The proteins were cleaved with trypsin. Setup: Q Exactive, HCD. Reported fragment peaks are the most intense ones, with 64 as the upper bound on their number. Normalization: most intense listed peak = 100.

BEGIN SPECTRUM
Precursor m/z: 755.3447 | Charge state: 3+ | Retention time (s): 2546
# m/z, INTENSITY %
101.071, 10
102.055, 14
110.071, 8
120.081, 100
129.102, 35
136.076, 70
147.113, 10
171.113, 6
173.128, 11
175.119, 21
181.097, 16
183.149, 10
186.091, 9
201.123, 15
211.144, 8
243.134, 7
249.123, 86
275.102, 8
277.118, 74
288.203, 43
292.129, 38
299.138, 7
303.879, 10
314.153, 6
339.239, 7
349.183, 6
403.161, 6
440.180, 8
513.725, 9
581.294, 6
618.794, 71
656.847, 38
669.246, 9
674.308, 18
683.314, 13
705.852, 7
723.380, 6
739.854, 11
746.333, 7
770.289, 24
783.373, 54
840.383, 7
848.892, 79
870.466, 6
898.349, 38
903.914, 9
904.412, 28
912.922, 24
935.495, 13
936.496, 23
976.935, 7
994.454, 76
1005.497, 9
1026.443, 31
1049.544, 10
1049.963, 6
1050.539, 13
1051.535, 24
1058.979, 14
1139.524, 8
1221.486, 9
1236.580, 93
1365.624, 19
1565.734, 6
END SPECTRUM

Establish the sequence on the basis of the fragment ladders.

With a charge of 3+, the precursor at m/z 755.3447 amounts to 2263.012 Da as a neutral molecule.

Take water plus a proton (19.018) as the start and read the y series from the C-terminus:
y1 175.119: +156.101 = R
y3 349.183: +174.064 = maybe S + S
y5 669.246: +320.063 = maybe C(+57.02) + C(+57.02)
y6 770.289: +101.043 = T
y7 898.349: +128.060 = Q
y8 1026.443: +128.094 = K
y9 1139.524: +113.081 = L/I
y10 1236.580: +97.056 = P
y11 1365.624: +129.044 = E
y13 1565.734: +200.110 = possibly L/I + S, or T + V (order not shown)
Going from the last y ion to the whole peptide (MH+): 698.29 = residues not identified by this step

b ladder, starting at 1.007 for a proton, read from the N-terminus:
b2 277.118: +276.111 = possibly E + F (order not shown)
b3 440.180: +163.062 = Y

The complement of y 1565.734 lies 259.11 from b 440.180: possibly C(+57.02) + V, or M + Q (order not shown)

Reading, N- to C-terminus: <276.111>Y<259.11><200.110>EPLKQT<320.063><174.064>R (unresolved stretches are given as masses). L stands for leucine or isoleucine, which have the same mass.

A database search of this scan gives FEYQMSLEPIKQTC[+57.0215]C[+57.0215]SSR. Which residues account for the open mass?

276.111 = FE (calculated 276.111)
259.11 = QM (calculated 259.099)
200.110 = SL (calculated 200.116)
320.063 = C[+57.0215]C[+57.0215] (calculated 320.061)
174.064 = SS (calculated 174.064)
Whole peptide: calculated 2263.007 Da, measured 2263.012.

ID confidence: almost certain, 99%
Peak assignments: 175.119 (y1), 349.183 (y3), 669.246 (y5), 770.289 (y6), 898.349 (y7), 1026.443 (y8), 513.725 (y8++), 1139.524 (y9), 1236.580 (y10), 618.794 (y10++), 1365.624 (y11), 683.314 (y11++), 739.854 (y12++), 1565.734 (y13), 783.373 (y13++), 848.892 (y14++), 912.922 (y15++), 994.454 (y16++), 1058.979 (y17++), 277.118 (b2), 440.180 (b3), 674.308 (y11-H2O++), 840.383 (y14-NH3++), 903.914 (y15-H2O++), 904.412 (y15-NH3++), 1049.963 (y17-H2O++), 249.123 (a2), 173.128 (int(SL-CO)), 183.149 (int(PI-CO)), 201.123 (int(SL)), 211.144 (int(PI)), 243.134 (int(LE)), 292.129 (int(YQ)), 339.239 (int(PIK)), 101.071 (imm. Q), 102.055 (imm. E), 120.081 (imm. F), 136.076 (imm. Y)